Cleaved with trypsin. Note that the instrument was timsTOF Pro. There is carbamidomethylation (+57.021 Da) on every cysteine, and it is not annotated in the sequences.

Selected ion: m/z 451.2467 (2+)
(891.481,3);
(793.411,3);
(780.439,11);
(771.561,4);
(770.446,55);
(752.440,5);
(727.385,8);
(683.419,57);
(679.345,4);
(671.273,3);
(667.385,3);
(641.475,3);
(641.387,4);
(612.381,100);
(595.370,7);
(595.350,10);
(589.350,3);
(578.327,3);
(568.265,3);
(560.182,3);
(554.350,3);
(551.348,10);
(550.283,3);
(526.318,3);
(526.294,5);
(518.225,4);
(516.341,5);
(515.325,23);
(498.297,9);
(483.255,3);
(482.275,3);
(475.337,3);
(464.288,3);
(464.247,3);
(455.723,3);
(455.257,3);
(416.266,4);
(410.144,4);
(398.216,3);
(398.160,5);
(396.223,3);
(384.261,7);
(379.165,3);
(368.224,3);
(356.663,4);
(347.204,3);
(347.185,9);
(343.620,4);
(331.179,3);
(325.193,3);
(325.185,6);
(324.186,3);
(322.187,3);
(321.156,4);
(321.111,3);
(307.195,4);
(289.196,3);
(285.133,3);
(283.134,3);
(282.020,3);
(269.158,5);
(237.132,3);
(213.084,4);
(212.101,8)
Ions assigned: 612.381 -> y5, 683.419 -> y6, 770.446 -> y7, 515.325 -> y4, 595.350 -> y5-NH3, 498.297 -> y4-NH3, 212.101 -> int. PN, 727.385 -> b7, 384.261 -> y3-NH3, 325.185 -> int. PNL, 752.440 -> y7-H2O, 396.223 -> int. APNL
Potential peptides:
1) MSAPNLLR	98%
Modifications: none | Chemical formula: C38H68N12O11S | Monoisotopic mass: 900.4851 Da | Error: -7.0 ppm | Explained intensity: 59% | Backbone bonds with an ion: 5 of 7 | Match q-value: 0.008 | Order not shown by the fragments: N5-L7